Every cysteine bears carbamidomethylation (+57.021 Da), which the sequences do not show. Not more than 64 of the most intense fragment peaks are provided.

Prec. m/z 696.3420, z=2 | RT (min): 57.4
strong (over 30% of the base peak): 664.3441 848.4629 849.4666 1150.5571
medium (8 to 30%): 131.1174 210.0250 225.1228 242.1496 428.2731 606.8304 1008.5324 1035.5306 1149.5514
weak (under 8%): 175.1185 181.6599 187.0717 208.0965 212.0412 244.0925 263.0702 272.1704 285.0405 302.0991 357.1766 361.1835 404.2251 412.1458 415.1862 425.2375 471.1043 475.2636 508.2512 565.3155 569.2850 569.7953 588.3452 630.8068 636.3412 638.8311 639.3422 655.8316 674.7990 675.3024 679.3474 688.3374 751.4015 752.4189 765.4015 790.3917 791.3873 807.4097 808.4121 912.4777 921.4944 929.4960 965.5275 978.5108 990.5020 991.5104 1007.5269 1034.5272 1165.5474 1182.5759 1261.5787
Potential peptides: {"DM(+15.99)TVCILDRPR": "probable, 90%"}
Modifications: oxidation on M2; Chemical formula: C56H98N18O19S2; Mass error: -0.2 ppm; Cleavages seen: 6 of 10; Source protein: Fructose-1,6-bisphosphatase class 2 (glpX, P9WN21); Protein positions: 185-195; Observed mass: 1390.669 Da; Stretches of unproven order: T3-V4, C5-D8
Peaks accounted for:
ion	m/z
y(1)	175.1185
y(2)	272.1704
y(3)	428.2731
y(7)	929.4960
y(9)++	565.3155
y(10)++	638.8311
b(2)	263.0702
y(7)-NH3	912.4777
y(10)-CH4SO++	606.8304
p-CH4SO++	664.3441
Apparently also in the isolation window: LQDGEPYLAGTAR [z=2] - b(2) 242.1496, b(3) 357.1766, y(4) 404.2251, y(5) 475.2636, y(6) 588.3452, y(8) 848.4629, y(10) 1034.5272, y(11) 1149.5514

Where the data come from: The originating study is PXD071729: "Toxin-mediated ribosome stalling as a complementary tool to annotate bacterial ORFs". Species of origin: Mycobacterium tuberculosis H37Rv. Digestion was done with trypsin. Instrument used: Orbitrap Eclipse.